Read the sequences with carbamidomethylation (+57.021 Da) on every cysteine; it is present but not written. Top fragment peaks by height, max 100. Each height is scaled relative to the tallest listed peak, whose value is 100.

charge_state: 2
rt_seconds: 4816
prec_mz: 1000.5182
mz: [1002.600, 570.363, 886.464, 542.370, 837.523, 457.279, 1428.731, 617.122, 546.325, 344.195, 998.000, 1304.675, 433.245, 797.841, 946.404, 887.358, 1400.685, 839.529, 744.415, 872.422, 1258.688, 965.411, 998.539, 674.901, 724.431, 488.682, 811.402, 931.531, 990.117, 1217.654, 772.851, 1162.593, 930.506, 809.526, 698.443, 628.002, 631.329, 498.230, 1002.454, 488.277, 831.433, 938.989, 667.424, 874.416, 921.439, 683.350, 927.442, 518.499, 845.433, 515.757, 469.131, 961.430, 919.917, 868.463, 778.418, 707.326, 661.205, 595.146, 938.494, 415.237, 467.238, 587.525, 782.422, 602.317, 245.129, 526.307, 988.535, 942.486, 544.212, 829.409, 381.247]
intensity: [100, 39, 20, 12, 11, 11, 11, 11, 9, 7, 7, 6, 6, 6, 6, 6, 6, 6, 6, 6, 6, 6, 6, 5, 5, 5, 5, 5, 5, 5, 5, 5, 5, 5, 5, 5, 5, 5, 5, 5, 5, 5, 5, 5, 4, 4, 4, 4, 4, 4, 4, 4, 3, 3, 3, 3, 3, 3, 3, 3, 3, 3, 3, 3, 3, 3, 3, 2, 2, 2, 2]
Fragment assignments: y5 (631.329); b6-NH3 (683.350); y6 (744.415); b7-H2O (811.402); b7 (829.409); y15++ (886.464); b8 (942.486); y12 (1428.731)
Proposed sequence: DLPFVQELEANIEQLNK [good]
Formula: C89H142N22O30
Theoretical neutral mass: 1999.0262 Da
Intensity explained: 11%
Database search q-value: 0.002

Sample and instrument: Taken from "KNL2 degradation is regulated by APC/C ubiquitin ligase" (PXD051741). Derived from Arabidopsis thaliana. Sample conditions: extract: IgG bead affinity purification, in-gel tryptic digest. Protein cleavage by trypsin. Mass spectrometer: maXis.